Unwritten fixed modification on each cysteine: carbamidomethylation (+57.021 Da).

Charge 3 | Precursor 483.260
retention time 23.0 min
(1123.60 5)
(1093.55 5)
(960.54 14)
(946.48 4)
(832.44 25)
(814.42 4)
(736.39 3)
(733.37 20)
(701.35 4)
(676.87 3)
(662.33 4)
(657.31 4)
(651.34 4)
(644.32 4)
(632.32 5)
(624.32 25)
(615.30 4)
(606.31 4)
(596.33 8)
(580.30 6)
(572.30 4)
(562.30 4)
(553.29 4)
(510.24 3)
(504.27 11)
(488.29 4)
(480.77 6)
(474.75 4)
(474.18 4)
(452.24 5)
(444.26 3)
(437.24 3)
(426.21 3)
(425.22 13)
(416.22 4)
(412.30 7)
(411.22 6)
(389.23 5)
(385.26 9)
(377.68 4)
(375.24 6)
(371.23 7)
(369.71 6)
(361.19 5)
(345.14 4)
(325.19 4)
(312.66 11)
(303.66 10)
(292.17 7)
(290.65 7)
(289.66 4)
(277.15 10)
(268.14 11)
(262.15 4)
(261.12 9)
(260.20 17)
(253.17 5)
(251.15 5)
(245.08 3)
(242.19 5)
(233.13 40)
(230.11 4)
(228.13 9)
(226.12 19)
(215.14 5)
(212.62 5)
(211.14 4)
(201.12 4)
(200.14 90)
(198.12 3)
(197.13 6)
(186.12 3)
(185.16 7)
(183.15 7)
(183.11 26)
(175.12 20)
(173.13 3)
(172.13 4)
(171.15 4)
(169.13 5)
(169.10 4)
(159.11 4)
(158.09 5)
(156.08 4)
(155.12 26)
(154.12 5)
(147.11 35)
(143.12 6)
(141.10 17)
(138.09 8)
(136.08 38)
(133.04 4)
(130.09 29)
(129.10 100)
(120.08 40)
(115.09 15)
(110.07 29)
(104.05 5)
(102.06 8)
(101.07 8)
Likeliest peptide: NLPYKVTQDELK
Match confidence: fairly confident
PTMs: none; Formula: C65H106N16O21; Calculated monoisotopic mass: 1446.7718 Da; Protein match: Nucleolin (NCL, P19338); Organism: Homo sapiens; Observed mass: 1446.758 Da
Matched peaks:
147.11,y1
260.20,y2
504.27,y4
632.32,y5
733.37,y6
832.44,y7
960.54,y8
480.77,y8^2+
1123.60,y9
562.30,y9^2+
228.13,b2
325.19,b3
651.34,b11^2+
129.10,y1-H2O
130.09,y1-NH3
242.19,y2-H2O
371.23,y3-H2O
615.30,y5-NH3
814.42,y7-H2O
200.14,a2
345.14,internal TQD
474.18,internal TQDE
101.07,Q immonium
102.06,E immonium
136.08,Y immonium

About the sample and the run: The specimen is from Homo sapiens. Conditions of this sample: material: peripheral blood mononuclear cell culture supernatant; treatment: untreated control; extract: secreted proteins; method: Q Exactive shotgun proteomics. Protein digestion was performed with trypsin. Fragmentation = HCD.